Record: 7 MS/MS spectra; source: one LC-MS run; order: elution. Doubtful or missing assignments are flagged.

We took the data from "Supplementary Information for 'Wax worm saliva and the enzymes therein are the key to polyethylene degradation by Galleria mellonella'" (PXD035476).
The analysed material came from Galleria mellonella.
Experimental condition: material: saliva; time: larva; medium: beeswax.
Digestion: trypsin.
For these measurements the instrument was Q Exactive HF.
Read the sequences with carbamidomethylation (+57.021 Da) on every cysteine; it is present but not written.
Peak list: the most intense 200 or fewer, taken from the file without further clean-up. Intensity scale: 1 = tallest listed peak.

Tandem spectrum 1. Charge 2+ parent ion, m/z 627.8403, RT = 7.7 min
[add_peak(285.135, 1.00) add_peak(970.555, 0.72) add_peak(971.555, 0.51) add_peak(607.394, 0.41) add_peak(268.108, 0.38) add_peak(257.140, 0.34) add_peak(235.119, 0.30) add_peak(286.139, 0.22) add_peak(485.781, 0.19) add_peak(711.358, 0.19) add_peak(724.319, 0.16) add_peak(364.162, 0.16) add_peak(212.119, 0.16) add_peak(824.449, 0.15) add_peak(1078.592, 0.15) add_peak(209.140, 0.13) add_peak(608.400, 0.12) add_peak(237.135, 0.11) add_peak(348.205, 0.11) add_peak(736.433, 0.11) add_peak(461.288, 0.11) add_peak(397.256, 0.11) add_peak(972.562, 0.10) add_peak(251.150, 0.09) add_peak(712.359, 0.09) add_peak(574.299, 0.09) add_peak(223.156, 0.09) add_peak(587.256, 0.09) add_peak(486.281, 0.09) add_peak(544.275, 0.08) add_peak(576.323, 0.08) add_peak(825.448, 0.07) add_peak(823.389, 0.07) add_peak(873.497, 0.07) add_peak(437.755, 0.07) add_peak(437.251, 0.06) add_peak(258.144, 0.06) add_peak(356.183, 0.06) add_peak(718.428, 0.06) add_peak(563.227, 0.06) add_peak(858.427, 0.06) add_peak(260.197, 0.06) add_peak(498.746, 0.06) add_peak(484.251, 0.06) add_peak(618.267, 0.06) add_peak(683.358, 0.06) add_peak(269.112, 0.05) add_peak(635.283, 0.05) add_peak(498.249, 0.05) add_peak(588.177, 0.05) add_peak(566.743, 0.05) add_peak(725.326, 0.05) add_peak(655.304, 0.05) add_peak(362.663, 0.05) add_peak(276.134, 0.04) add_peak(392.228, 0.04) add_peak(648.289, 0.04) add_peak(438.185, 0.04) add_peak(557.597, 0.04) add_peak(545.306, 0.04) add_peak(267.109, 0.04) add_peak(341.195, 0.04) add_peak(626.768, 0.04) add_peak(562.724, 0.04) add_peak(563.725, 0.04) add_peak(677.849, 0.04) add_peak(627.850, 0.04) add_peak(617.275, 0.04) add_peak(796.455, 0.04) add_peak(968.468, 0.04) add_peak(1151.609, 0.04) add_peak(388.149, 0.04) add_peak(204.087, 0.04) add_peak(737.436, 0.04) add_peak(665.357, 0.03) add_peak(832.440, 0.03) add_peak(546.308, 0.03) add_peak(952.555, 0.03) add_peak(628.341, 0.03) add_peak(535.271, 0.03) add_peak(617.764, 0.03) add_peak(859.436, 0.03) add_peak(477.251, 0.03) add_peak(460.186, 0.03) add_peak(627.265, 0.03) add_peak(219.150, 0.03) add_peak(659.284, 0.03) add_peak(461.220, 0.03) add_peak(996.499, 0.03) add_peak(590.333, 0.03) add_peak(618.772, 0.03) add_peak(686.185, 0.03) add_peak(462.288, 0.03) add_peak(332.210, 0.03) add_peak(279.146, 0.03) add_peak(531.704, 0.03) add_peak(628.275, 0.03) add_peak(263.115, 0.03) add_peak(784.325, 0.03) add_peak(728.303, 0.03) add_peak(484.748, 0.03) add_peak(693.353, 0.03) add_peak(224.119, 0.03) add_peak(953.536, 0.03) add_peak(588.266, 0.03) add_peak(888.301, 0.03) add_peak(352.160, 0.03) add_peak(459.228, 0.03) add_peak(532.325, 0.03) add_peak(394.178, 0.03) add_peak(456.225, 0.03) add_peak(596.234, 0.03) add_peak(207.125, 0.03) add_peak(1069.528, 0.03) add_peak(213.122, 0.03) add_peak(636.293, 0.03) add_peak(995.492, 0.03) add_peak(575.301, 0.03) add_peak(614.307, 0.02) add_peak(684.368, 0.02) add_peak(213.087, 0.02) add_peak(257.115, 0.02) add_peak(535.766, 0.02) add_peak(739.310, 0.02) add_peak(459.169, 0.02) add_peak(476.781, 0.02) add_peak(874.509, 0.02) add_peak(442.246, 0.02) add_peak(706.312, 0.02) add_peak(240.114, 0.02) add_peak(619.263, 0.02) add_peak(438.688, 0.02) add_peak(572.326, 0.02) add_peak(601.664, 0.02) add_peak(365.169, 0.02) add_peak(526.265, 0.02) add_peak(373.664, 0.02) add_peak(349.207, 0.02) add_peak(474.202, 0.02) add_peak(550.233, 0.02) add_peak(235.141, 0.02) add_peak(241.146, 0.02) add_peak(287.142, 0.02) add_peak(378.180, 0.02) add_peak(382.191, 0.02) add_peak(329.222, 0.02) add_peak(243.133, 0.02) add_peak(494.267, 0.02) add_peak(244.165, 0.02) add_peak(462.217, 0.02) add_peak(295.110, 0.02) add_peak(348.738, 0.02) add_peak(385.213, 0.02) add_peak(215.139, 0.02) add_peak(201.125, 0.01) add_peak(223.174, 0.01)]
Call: unidentified
Precursor neutral mass: 1253.666 Da

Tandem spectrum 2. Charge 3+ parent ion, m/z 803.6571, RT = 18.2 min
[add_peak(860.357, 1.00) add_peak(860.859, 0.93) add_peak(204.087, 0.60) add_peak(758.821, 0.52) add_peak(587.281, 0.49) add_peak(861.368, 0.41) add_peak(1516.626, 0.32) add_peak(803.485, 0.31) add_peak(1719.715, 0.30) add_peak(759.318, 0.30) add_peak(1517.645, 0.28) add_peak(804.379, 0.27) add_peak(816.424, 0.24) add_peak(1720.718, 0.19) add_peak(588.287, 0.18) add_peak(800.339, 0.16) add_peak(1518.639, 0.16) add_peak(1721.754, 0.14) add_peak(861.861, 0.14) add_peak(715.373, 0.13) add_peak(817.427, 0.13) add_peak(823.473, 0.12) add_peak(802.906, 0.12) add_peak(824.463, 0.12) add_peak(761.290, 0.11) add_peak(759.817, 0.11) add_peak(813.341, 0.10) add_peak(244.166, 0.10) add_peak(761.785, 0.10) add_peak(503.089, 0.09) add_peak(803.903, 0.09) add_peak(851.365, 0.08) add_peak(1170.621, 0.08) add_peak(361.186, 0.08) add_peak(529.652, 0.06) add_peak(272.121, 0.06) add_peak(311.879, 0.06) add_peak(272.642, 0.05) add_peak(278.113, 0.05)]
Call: unknown
Precursor neutral mass: 2407.949 Da

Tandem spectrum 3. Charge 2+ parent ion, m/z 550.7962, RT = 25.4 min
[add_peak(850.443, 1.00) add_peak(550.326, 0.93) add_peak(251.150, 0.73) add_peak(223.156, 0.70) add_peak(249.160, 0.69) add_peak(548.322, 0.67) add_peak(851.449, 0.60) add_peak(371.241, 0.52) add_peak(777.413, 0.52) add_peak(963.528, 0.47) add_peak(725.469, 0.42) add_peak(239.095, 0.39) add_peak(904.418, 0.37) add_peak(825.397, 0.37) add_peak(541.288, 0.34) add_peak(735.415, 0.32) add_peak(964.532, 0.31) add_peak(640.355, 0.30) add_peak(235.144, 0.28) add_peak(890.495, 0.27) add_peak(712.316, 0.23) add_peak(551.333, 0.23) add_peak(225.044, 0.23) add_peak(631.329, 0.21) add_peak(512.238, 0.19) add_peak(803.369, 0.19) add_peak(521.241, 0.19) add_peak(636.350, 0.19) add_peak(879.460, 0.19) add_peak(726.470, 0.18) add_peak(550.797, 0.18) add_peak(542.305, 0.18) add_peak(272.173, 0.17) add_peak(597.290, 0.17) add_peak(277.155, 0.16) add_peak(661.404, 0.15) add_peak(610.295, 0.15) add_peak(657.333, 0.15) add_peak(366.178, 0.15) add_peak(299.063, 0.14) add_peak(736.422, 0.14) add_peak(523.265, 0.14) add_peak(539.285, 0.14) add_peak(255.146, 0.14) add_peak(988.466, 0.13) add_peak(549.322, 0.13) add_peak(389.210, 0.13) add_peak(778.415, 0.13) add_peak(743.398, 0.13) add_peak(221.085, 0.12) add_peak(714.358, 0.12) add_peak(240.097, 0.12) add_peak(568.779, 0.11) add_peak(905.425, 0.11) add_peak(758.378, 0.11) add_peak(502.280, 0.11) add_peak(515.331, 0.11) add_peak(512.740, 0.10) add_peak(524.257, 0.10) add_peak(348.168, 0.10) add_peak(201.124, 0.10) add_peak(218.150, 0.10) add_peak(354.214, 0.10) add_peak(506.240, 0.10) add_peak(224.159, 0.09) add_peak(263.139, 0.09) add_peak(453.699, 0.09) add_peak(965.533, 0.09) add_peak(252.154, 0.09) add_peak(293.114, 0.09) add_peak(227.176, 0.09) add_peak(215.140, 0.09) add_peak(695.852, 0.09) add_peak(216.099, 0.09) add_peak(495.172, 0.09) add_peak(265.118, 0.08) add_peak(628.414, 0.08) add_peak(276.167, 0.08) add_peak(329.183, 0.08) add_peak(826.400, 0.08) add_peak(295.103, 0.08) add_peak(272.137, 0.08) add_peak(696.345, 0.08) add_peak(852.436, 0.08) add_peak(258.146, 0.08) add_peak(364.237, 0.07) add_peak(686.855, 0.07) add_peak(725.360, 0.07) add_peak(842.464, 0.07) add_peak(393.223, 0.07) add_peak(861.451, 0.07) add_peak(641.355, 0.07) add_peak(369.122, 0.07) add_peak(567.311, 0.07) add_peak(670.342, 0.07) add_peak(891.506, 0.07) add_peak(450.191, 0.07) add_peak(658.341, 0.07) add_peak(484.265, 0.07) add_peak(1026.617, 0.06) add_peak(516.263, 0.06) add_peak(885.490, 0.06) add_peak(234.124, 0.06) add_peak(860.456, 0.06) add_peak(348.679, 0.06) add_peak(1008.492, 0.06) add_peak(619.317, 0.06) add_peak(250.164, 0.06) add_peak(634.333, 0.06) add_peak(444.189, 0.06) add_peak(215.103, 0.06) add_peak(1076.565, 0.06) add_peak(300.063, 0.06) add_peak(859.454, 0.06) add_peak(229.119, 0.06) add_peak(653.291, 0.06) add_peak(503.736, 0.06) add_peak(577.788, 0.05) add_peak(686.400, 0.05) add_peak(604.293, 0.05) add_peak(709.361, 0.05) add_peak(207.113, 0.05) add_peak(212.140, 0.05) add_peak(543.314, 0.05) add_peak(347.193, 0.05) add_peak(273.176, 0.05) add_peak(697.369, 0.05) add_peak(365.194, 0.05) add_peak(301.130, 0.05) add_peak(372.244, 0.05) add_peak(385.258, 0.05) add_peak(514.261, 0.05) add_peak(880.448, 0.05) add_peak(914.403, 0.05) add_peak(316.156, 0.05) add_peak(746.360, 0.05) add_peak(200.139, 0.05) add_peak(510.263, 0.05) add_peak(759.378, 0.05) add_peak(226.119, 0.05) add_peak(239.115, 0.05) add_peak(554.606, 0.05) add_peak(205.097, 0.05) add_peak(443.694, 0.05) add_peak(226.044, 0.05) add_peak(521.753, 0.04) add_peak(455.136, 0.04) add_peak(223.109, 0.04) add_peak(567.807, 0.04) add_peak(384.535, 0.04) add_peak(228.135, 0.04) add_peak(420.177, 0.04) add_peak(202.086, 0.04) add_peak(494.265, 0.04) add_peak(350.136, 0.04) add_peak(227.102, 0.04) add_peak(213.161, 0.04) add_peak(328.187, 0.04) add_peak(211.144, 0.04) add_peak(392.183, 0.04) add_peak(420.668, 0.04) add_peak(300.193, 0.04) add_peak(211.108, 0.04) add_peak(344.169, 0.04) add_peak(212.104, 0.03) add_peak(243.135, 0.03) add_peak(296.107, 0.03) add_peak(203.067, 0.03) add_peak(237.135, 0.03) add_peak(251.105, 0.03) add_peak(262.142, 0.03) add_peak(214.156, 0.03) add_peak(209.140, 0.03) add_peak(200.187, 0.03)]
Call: HLDVISFNR
Match probability: 85%
Chemical formula: C49H77N15O14; Precursor neutral mass: 1099.578 Da
Peak labels: 223.16 (a2+); 224.16 (a2+ iso1); 251.15 (b2+); 252.15 (b2+ iso1); 272.14 (y2-NH3+); 300.19 (VIS internal); 328.19 (LDV internal); 348.17 (b3-H2O+); 366.18 (b3+); 506.24 (y4-NH3+); 523.27 (y4+); 550.80 (precursor++); 619.32 (y5-NH3+); 636.35 (y5+); 735.42 (y6+); 736.42 (y6+ iso1); 850.44 (y7+); 851.45 (y7+ iso1); 963.53 (y8+); 964.53 (y8+ iso1); 965.53 (y8+ iso2)
Probably mixed in: VYEGAGWLHVGAHTR/3 at m/z 551.62, with 263.14 (b2+); 276.17 (y2+); 392.18 (b3+); 484.27 (y4+); 541.29 (y5+); 640.36 (y6+); 777.41 (y7+); 890.50 (y8+)

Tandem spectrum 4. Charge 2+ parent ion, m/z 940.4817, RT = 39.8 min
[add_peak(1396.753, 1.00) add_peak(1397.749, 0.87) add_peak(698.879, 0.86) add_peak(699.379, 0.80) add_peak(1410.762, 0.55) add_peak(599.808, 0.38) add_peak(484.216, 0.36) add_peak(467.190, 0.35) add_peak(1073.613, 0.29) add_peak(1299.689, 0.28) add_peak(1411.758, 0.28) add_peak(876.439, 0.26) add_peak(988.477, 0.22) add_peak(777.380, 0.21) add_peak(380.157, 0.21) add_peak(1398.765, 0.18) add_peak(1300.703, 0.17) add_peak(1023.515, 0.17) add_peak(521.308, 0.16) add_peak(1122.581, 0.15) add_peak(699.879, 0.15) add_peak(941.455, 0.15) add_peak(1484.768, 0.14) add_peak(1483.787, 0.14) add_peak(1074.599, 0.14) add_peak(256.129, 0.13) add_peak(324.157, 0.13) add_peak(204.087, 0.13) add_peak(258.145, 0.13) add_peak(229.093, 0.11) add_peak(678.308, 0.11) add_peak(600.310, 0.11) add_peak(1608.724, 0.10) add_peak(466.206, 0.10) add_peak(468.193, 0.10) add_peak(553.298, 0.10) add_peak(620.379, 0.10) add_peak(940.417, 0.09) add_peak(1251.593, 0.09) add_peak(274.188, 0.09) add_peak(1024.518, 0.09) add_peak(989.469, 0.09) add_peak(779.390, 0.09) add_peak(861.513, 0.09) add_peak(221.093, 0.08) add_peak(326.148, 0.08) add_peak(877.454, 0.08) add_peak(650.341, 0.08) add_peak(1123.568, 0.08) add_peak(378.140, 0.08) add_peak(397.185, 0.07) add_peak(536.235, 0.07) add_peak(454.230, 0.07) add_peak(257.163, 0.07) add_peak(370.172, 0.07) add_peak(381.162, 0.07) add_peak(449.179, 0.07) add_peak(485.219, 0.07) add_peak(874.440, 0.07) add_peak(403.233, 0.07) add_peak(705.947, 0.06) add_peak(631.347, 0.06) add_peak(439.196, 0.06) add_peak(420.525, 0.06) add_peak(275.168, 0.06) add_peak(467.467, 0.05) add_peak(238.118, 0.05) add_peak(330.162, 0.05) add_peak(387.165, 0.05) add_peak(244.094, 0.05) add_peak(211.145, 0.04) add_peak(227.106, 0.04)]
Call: unassigned
Precursor neutral mass: 1878.949 Da

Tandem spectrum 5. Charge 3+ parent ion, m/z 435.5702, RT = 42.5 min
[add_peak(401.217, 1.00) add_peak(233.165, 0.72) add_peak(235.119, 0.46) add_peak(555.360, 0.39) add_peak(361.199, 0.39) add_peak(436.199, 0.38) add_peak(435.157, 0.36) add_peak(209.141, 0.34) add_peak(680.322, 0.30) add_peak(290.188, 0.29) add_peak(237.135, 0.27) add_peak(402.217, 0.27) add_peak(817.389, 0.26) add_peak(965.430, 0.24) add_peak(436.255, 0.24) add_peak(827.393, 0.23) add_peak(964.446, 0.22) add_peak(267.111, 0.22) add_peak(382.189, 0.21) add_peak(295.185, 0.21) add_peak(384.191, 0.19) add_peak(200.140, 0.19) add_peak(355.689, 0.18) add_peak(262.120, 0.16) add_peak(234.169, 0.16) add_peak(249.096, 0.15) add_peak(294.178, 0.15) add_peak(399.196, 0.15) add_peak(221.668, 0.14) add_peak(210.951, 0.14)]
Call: unknown
Precursor neutral mass: 1303.689 Da

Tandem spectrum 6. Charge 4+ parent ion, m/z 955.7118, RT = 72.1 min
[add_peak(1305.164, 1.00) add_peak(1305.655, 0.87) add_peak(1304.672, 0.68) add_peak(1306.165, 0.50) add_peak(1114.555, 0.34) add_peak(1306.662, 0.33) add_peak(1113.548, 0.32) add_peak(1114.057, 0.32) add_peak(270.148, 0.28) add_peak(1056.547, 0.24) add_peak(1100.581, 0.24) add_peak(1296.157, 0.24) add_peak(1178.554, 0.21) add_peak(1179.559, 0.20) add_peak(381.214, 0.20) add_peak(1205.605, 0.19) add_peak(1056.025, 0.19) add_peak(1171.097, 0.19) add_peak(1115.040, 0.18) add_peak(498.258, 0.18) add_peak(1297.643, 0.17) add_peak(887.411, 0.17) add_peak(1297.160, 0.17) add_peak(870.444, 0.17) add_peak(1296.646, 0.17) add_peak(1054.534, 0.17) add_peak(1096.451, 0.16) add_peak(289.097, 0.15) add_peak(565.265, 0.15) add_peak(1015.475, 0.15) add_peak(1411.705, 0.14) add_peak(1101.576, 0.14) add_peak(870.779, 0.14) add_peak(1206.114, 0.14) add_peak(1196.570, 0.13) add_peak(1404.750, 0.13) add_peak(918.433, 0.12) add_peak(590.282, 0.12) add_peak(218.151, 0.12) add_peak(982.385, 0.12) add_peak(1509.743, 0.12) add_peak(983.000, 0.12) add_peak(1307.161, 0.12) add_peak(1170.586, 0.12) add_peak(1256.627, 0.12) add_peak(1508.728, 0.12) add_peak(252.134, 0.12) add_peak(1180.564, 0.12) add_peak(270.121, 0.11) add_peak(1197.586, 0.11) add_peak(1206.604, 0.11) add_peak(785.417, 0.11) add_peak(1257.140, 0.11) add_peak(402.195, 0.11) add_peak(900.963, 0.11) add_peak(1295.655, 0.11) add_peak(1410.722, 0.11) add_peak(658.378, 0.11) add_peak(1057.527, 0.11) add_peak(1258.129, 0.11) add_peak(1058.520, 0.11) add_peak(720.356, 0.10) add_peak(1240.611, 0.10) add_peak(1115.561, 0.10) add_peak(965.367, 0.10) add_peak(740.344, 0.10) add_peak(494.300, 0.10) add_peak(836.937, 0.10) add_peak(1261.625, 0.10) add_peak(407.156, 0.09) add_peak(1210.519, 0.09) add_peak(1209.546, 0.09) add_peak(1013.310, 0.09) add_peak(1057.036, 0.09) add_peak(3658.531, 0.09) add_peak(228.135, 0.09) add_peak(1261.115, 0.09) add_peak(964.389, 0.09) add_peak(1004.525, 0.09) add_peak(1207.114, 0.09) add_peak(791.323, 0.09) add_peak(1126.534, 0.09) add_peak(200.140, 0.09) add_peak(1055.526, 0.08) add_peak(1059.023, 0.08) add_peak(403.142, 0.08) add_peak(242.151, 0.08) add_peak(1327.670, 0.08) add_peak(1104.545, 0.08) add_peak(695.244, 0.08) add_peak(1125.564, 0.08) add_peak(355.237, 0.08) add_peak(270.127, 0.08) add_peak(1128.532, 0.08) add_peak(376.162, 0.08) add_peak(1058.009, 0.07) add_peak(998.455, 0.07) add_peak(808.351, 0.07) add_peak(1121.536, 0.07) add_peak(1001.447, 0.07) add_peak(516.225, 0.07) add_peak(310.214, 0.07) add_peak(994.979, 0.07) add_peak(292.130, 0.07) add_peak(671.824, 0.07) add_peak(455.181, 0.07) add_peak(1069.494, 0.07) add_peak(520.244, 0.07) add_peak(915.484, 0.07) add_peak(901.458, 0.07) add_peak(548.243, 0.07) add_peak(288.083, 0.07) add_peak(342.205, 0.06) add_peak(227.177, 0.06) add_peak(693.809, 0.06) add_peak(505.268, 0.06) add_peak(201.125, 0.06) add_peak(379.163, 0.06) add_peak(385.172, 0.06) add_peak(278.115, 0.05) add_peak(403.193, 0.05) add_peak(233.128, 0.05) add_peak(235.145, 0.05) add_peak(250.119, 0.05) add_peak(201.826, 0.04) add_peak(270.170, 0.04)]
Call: no reliable match
Precursor neutral mass: 3818.818 Da

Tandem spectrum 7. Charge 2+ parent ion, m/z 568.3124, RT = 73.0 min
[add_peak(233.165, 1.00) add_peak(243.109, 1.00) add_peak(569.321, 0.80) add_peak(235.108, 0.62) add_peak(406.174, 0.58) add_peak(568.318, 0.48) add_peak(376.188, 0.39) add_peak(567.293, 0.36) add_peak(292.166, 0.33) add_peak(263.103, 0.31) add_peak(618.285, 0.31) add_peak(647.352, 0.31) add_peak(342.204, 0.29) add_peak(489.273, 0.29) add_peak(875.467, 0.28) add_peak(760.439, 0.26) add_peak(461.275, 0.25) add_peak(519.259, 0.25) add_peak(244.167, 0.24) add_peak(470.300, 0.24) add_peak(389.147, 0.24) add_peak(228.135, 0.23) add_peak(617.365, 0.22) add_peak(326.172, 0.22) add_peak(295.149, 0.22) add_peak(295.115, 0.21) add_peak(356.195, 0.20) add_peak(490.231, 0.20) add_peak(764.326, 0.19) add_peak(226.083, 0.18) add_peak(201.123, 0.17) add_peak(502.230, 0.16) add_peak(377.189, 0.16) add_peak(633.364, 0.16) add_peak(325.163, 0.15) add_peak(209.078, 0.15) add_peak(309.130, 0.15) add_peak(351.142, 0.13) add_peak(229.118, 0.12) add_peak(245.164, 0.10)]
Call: no confident match
Precursor neutral mass: 1134.610 Da